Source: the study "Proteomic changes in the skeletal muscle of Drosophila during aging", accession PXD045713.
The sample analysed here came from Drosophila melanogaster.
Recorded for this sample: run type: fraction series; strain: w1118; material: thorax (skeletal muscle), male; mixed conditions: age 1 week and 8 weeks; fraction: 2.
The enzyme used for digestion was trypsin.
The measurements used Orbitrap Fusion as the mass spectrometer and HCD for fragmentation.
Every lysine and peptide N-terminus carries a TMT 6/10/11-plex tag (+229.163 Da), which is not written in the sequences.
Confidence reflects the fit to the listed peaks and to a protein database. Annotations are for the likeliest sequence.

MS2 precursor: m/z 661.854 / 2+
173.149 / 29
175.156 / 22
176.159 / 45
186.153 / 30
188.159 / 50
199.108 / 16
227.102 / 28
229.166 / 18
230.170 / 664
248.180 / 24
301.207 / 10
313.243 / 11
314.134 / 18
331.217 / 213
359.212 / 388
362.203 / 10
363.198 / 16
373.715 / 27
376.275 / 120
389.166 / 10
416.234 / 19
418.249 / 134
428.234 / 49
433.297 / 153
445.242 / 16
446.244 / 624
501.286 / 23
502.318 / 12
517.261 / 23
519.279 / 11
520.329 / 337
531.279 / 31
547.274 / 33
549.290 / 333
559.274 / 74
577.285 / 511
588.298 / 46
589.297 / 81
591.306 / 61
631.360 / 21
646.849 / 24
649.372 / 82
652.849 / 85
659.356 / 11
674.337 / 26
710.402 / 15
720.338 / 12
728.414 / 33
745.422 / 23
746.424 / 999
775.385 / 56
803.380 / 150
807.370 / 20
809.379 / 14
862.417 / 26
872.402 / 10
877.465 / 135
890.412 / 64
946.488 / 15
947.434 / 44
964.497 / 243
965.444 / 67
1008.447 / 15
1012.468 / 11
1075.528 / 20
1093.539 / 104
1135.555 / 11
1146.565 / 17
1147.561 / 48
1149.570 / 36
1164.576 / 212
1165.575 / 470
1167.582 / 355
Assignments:
int. PE-28 199.108
int. PE 227.102
cleaved tag 230.170
int. PES 314.134
a1 331.217
b1 359.212
y5^2 373.715
y1 376.275
a2 418.249
b2-18 428.234
y2 433.297
b2 446.244
y3-18 502.318
y3 520.329
a3 549.290
b3-18 559.274
b3 577.285
y4-18 631.360
y4 649.372
p-18^2 652.849
b4 674.337
y5-18 728.414
y5 746.424
a5 775.385
b5 803.380
a6 862.417
b6-18 872.402
y6 877.465
b6 890.412
y7-18 946.488
b7 947.434
y7 964.497
Possible peptides:
1. ESMPESGK (99%)
Chemical formula: C50[13C]8H97N11[15N]2O19S
Explained intensity: 73%
Backbone bonds with an ion: 7 of 7
Source protein: Microtubule-associated protein futsch (futsch, Q9W596)
Protein positions: 4054-4061
Species: Drosophila melanogaster
Precursor neutral mass: 1321.693 Da
Residues the ladder does not order: none